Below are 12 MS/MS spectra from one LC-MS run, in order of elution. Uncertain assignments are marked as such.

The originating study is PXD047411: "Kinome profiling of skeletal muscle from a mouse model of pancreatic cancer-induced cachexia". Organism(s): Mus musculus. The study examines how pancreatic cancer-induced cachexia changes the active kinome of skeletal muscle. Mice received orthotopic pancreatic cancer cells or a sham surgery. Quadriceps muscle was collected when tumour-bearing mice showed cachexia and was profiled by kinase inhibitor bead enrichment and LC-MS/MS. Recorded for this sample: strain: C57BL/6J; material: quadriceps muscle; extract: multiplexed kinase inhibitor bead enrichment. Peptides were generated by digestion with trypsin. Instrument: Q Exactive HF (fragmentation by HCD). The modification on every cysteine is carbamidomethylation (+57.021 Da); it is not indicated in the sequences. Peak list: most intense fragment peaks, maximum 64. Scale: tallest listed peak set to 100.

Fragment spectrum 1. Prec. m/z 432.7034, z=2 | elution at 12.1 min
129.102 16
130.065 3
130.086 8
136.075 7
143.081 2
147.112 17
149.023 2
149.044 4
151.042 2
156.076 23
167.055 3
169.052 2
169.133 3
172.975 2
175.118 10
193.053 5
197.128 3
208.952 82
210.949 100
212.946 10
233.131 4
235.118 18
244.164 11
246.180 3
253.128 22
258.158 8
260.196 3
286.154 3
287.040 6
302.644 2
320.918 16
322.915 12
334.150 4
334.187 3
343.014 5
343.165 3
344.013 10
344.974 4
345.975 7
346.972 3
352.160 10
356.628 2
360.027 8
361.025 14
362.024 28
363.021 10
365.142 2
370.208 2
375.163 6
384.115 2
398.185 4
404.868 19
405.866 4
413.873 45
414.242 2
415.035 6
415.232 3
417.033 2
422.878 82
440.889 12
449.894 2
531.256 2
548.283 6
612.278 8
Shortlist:
1. M(ox)LHVDPH: 40%
Peak annotations: 156.076 is y1+ +H | 253.128 is y2+ +P | 302.644 is y5++ +HVD | 398.185 is b3+ +M(ox)LH | 612.278 is b5+ +VD | 235.118 is y2-H2O+ | 197.128 is b2-CH4SO+ | 334.187 is b3-CH4SO+ | 548.283 is b5-CH4SO+ | 233.131 is a2+

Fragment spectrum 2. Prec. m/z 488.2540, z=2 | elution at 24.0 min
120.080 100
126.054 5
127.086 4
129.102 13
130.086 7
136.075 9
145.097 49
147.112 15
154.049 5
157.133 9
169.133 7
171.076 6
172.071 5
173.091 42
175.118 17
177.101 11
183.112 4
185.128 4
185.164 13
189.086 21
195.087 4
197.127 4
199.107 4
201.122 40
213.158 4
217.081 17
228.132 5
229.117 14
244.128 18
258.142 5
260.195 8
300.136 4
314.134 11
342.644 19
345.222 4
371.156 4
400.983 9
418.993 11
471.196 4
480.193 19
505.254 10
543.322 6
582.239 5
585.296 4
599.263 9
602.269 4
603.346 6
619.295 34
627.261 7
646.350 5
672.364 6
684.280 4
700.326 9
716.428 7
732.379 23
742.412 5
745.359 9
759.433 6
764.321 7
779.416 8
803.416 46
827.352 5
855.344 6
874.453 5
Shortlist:
1. TAALNCAVR: 99%
Modifications: only the fixed ones; Bond coverage: 7 of 8; Protein: Myosin-binding protein C, fast-type (Mybpc2, Q5XKE0); Organism: Mus musculus
Peak annotations: 175.118 is y1+ +R | 345.222 is y3+ +AV | 505.254 is y4+ +C | 619.295 is y5+ +N | 732.379 is y6+ +L | 803.416 is y7+ +A | 874.453 is y8+ +A | 173.091 is b2+ +TA | 244.128 is b3+ +A | 602.269 is y5-NH3+ | 145.097 is a2+

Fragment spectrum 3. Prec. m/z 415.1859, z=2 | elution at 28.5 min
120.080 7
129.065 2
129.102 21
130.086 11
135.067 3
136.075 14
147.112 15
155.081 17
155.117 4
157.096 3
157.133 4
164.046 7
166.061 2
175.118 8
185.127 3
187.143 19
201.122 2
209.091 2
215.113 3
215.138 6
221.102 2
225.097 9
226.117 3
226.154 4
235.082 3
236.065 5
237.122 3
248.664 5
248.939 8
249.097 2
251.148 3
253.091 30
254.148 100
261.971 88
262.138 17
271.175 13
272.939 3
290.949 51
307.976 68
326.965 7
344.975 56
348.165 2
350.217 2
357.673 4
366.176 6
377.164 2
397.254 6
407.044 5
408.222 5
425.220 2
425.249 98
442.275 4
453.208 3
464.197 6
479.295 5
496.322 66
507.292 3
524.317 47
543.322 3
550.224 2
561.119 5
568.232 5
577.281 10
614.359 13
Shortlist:
1. DHLSDDK: 90%
Modifications: none; Bond coverage: 6 of 6; Protein: Troponin T, fast skeletal muscle (Tnnt3, Q9QZ47); Organism: Mus musculus
Peak annotations: 147.112 is y1+ +K | 262.138 is y2+ +D | 377.164 is y3+ +D | 464.197 is y4+ +S | 577.281 is y5+ +L | 357.673 is y6++ +H | 253.091 is b2+ +DH | 366.176 is b3+ +L | 453.208 is b4+ +S | 568.232 is b5+ +D | 129.102 is y1-H2O+ | 130.086 is y1-NH3+ | 235.082 is b2-H2O+ | 348.165 is b3-H2O+ | 550.224 is b5-H2O+ | 225.097 is a2+

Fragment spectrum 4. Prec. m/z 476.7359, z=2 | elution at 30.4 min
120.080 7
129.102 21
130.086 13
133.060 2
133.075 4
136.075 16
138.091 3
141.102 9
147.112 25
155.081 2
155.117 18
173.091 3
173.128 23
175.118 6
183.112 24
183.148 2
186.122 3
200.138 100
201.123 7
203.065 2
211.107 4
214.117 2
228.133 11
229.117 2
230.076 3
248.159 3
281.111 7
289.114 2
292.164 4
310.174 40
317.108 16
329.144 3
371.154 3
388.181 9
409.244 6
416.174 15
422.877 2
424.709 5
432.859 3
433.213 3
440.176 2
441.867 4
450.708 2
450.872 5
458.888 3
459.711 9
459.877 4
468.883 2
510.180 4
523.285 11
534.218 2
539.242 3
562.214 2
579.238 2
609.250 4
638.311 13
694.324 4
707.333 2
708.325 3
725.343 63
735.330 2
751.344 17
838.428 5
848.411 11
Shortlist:
1. NLSDNVYK: 99%
Modifications: none; Bond coverage: 7 of 7; Protein: Nebulin (Neb, A0A571BF58); Organism: Mus musculus
Peak annotations: 147.112 is y1+ +K | 310.174 is y2+ +Y | 409.244 is y3+ +V | 523.285 is y4+ +N | 638.311 is y5+ +D | 725.343 is y6+ +S | 838.428 is y7+ +L | 228.133 is b2+ +NL | 129.102 is y1-H2O+ | 130.086 is y1-NH3+ | 292.164 is y2-H2O+ | 707.333 is y6-H2O+ | 211.107 is b2-NH3+ | 200.138 is a2+ | 173.128 is int LS-CO | 183.112 is int LS-H2O | 186.122 is int NV-CO | 201.123 is int LS | 203.065 is int SD | 214.117 is int NV | 230.076 is int DN | 317.108 is int SDN | 329.144 is int DNV | 416.174 is int SDNV | 136.075 is imm Y

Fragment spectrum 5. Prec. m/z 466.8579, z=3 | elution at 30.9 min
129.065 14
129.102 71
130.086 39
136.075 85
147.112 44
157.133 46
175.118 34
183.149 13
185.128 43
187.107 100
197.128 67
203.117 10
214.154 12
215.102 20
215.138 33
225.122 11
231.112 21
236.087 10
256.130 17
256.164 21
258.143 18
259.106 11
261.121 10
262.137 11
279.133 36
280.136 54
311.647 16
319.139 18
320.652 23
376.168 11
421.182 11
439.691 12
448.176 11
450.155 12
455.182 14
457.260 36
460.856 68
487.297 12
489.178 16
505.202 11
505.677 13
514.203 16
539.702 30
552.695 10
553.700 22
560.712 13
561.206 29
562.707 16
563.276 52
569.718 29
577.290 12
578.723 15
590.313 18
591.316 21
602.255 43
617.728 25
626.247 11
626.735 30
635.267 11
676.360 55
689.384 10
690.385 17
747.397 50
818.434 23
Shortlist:
1. ELENEVENEQK with a calcium ion in place of two protons (+37.947 Da) (unlocalised): 40%
Peak annotations: 147.112 is y1+ +K | 514.203 is y8++ | 578.723 is y9++ +E | 635.267 is y10++ +L | 129.102 is y1-H2O+ | 130.086 is y1-NH3+ | 258.143 is y2-NH3+ | 448.176 is y7-H2O++ | 505.202 is y8-H2O++ | 569.718 is y9-H2O++ | 225.122 is b2-H2O+ | 215.138 is a2+ | 460.856 is p-H2O+++

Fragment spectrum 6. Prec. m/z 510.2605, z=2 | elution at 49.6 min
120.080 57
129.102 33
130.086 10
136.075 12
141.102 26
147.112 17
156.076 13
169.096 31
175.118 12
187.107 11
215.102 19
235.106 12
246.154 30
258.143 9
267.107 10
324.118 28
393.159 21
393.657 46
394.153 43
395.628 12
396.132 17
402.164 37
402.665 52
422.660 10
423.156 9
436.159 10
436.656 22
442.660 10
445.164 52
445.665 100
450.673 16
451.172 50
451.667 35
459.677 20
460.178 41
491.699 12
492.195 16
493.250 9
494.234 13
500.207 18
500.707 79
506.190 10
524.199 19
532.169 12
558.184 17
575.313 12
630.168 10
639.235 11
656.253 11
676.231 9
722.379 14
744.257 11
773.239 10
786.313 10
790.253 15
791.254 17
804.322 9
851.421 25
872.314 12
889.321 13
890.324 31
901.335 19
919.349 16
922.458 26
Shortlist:
1. PAEFTIDAR: 90%
Modifications: none; Bond coverage: 6 of 8; Protein: Filamin-C (Flnc, Q8VHX6); Organism: Mus musculus
Peak annotations: 175.118 is y1+ +R | 246.154 is y2+ +A | 575.313 is y5+ +TID | 722.379 is y6+ +F | 851.421 is y7+ +E | 922.458 is y8+ +A | 169.096 is b2+ +PA | 141.102 is a2+ | 120.080 is imm F

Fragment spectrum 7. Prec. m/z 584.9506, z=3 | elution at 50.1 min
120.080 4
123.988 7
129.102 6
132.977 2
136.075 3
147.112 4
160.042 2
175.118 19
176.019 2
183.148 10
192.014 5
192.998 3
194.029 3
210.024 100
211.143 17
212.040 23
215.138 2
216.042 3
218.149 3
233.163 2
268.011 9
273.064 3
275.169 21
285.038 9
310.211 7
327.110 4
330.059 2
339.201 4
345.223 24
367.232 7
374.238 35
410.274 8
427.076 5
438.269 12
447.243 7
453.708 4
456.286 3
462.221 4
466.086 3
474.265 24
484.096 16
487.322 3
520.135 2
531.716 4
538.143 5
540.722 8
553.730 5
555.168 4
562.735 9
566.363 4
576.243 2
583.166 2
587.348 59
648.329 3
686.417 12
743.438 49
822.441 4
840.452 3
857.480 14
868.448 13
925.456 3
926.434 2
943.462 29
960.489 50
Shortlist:
1. LFSGAQTAEAEASSGGAAK: 35%
Peak annotations: 147.112 is y1+ +K | 218.149 is y2+ +A | 648.329 is y8+ | 129.102 is y1-H2O+ | 233.163 is a2+ | 120.080 is imm F

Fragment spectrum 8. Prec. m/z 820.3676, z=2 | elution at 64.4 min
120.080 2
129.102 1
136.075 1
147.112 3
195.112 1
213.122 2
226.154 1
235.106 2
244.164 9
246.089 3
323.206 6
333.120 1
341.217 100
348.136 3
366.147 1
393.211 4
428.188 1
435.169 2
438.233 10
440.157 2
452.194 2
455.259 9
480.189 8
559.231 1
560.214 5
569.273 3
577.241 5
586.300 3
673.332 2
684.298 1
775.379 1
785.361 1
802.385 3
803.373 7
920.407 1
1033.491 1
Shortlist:
1. SGGNYQISYLENSAH: 60%
Peak annotations: 428.188 is y4+ | 920.407 is y8+ | 1033.491 is y9+ +I | 452.194 is y8-NH3++ | 136.075 is imm Y

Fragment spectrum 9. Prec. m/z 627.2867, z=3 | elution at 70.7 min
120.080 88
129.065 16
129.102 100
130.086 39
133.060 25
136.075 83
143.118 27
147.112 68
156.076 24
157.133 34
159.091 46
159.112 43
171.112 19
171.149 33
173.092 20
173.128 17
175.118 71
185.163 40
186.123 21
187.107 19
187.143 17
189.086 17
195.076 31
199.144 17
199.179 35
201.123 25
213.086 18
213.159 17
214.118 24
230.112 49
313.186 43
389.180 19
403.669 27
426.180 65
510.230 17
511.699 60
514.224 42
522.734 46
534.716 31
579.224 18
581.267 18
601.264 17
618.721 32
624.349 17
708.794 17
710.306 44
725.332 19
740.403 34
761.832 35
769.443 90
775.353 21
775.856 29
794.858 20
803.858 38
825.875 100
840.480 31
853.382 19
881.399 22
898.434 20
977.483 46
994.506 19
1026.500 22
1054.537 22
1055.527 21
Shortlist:
1. TQTTTMATGPEVPPPWK with a calcium ion in place of two protons (+37.947 Da) (unlocalised): 40%
Peak annotations: 147.112 is y1+ +K | 624.349 is y5+ | 775.353 is y14++ | 825.875 is y15++ +T | 230.112 is b2+ +TQ | 129.102 is y1-H2O+ | 130.086 is y1-NH3+ | 514.224 is y9-NH3++ | 881.399 is y16-NH3++ | 213.086 is b2-NH3+ | 159.091 is imm W | 775.856 is y14++ M+1

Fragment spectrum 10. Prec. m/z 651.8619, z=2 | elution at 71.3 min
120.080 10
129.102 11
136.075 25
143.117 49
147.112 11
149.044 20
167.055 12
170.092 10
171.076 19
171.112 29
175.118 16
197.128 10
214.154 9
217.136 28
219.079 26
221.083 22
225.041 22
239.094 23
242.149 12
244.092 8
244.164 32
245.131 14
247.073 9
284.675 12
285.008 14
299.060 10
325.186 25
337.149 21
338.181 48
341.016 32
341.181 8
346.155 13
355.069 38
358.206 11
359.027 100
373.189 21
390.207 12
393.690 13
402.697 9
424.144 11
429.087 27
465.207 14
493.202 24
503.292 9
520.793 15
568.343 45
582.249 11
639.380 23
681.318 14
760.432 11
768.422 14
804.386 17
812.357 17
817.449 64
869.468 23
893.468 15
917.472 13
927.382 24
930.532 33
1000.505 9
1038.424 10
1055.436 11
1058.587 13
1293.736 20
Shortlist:
1. MLQLGGTVIGSAR: 99%
Modifications: none; Bond coverage: 7 of 12; Protein: ATP-dependent 6-phosphofructokinase, muscle type (Pfkm, P47857); Organism: Mus musculus
Peak annotations: 175.118 is y1+ +R | 390.207 is y4+ +GSA | 503.292 is y5+ +I | 760.432 is y8+ +GTV | 817.449 is y9+ +G | 930.532 is y10+ +L | 1058.587 is y11+ +Q | 245.131 is b2+ +ML | 373.189 is b3+ +Q | 520.793 is y11-H2O++ | 217.136 is a2+

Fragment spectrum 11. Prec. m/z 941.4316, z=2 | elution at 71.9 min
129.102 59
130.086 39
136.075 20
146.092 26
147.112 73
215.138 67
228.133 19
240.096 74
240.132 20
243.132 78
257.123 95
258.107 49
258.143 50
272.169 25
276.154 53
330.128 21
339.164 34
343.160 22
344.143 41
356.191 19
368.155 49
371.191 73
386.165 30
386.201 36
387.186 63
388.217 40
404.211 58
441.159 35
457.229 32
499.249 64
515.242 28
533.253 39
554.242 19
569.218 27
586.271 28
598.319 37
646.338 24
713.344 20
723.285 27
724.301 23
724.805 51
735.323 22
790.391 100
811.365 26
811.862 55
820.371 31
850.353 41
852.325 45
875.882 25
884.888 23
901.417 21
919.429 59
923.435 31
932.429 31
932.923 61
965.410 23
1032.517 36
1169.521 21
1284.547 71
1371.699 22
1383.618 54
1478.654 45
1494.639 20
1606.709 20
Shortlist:
1. LEQQVDDLEGSLEQEK with a sodium ion in place of a proton (+21.982 Da) (unlocalised): 90%
Peak annotations: 147.112 is y1+ +K | 276.154 is y2+ +E | 404.211 is y3+ +Q | 533.253 is y4+ +E | 646.338 is y5+ +L | 790.391 is y7+ +GS | 919.429 is y8+ +E | 1032.517 is y9+ +L | 1169.521 is y10+ +D(na) | 1284.547 is y11+ +D | 1383.618 is y12+ +V | 820.371 is y14++ +QQ | 884.888 is y15++ +E | 243.132 is b2+ +LE | 371.191 is b3+ +Q | 499.249 is b4+ +Q | 598.319 is b5+ +V | 713.344 is b6+ +D | 850.353 is b7+ +D(na) | 1478.654 is b13+ | 1606.709 is b14+ +Q | 129.102 is y1-H2O+ | 130.086 is y1-NH3+ | 258.143 is y2-H2O+ | 386.201 is y3-H2O+ | 387.186 is y3-NH3+ | 515.242 is y4-H2O+ | 901.417 is y8-H2O+ | 1494.639 is y13-NH3+ | 811.365 is y14-H2O++ | 811.862 is y14-NH3++ | 875.882 is y15-H2O++ | 215.138 is a2+ | 932.429 is p-H2O++ | 932.923 is p-NH3++ | 228.133 is int QV | 240.096 is int EQ-H2O | 257.123 is int QQ | 258.107 is int EQ | 343.160 is int QVD | 356.191 is int QQV | 368.155 is int EQQ-H2O | 386.165 is int EQQ

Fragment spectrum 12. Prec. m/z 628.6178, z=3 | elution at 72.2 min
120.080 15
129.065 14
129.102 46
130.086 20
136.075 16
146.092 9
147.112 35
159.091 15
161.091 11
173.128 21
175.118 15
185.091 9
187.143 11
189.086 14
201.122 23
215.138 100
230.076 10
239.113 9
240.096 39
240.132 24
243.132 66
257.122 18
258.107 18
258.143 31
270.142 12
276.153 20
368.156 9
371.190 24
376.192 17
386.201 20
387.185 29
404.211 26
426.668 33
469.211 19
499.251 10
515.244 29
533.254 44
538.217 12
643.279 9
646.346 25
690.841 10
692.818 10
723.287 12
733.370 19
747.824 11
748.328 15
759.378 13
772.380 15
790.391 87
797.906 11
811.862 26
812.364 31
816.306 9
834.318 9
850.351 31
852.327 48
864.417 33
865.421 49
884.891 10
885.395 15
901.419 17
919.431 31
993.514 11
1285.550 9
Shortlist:
1. LEQQTDDLEGSLEQEK with a sodium ion in place of a proton (+21.982 Da); the site is not settled: 90%
Protein: Myosin, heavy polypeptide 13, skeletal muscle (Myh13, B1AR69); Organism: Mus musculus
Peak annotations: 147.112 is y1+ +K | 276.153 is y2+ +E | 404.211 is y3+ +Q | 533.254 is y4+ +E | 733.370 is y6+ +SL | 790.391 is y7+ +G | 919.431 is y8+ +E | 243.132 is b2+ +LE | 371.190 is b3+ +Q | 499.251 is b4+ +Q | 852.327 is b7+ +TDD(na) | 129.102 is y1-H2O+ | 130.086 is y1-NH3+ | 258.143 is y2-H2O+ | 386.201 is y3-H2O+ | 387.185 is y3-NH3+ | 515.244 is y4-H2O+ | 772.380 is y7-H2O+ | 901.419 is y8-H2O+ | 748.328 is y13-H2O++ | 834.318 is b7-H2O+ | 215.138 is a2+ | 173.128 is int SL-CO | 201.122 is int SL | 240.096 is int EQ-H2O | 257.122 is int QQ | 258.107 is int EQ